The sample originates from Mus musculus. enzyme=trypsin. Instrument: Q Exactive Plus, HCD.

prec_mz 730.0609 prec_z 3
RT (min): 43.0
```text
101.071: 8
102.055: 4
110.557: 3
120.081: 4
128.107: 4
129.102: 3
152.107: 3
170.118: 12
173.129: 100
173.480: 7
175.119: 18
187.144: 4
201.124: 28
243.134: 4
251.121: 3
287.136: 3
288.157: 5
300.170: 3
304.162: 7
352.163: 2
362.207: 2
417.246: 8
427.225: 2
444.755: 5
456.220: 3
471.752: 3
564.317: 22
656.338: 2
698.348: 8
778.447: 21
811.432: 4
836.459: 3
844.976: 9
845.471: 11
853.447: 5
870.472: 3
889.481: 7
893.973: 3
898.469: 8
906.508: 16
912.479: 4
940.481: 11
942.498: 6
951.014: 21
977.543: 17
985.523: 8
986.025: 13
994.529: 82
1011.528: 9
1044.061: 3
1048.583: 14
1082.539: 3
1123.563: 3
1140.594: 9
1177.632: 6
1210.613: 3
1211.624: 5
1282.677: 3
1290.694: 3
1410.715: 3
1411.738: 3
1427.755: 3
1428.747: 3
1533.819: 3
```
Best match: TVSPDRLELEAAQK(hib)FLER (fairly high)
Calculated monoisotopic mass: 2187.1535 Da; Mass error: +3.3 ppm; Matched intensity: 83%; Backbone bonds with an ion: 15 of 17; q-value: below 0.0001; Taxon: Mus musculus; Order not fixed by the main ion series: P4-D5, L7-E8
Ions assigned: 175.12 (y1); 304.16 (y2); 417.25 (y3); 564.32 (y4); 778.45 (y5); 906.51 (y6); 977.54 (y7); 1048.58 (y8); 1177.63 (y9); 1290.69 (y10); 844.98 (y13^2+); 951.01 (y15^2+); 994.53 (y16^2+); 1044.06 (y17^2+); 201.12 (b2); 288.16 (b3); 656.34 (b6); 898.47 (b8); 1140.59 (b10); 1211.62 (b11); 1282.68 (b12); 1410.72 (b13); 287.14 (y2-NH3); 889.48 (y6-NH3); 444.76 (y6-H2O^2+); 836.46 (y13-NH3^2+); 893.97 (y14-NH3^2+); 942.50 (y15-NH3^2+); 985.52 (y16-H2O^2+); 986.03 (y16-NH3^2+); 1123.56 (b10-NH3); 173.13 (a2); 870.47 (a8); 243.13 (internal LE); 362.21 (internal K(hib)F); 456.22 (internal SPDR); 101.07 (immonium Q); 102.06 (immonium E); 120.08 (immonium F); 845.47 (y13^2+ isotope)